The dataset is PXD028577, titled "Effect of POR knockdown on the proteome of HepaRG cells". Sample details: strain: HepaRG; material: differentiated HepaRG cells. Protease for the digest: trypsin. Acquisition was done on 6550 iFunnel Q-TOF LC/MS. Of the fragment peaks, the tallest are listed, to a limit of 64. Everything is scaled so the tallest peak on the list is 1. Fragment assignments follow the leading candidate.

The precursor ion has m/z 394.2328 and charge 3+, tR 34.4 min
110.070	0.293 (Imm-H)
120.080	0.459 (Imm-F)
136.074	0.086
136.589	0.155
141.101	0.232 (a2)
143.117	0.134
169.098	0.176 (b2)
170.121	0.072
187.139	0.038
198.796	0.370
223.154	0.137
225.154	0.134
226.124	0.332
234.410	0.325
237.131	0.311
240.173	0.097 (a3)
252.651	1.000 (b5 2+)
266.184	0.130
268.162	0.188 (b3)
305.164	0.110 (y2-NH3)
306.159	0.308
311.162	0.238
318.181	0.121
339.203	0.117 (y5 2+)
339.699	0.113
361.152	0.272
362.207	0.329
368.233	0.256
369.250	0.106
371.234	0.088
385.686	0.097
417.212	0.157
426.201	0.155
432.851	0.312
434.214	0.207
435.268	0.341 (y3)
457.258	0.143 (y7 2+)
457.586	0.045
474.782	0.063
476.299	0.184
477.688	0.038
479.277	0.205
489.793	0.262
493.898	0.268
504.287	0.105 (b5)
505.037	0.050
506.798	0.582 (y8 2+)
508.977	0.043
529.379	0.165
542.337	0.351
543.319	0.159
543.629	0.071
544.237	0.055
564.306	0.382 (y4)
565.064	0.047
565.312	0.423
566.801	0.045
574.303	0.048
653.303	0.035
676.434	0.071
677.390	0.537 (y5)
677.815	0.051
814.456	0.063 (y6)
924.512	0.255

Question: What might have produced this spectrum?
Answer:
#1 PAVVHIELFR	firm

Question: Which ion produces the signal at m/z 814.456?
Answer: That's y6 at m/z 814.456, in other words the last 6 residues (HIELFR), charge 1+.

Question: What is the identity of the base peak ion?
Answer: Peak m/z 252.651 -> b5 2+: the first 5 residues (PAVVH), charge 2+.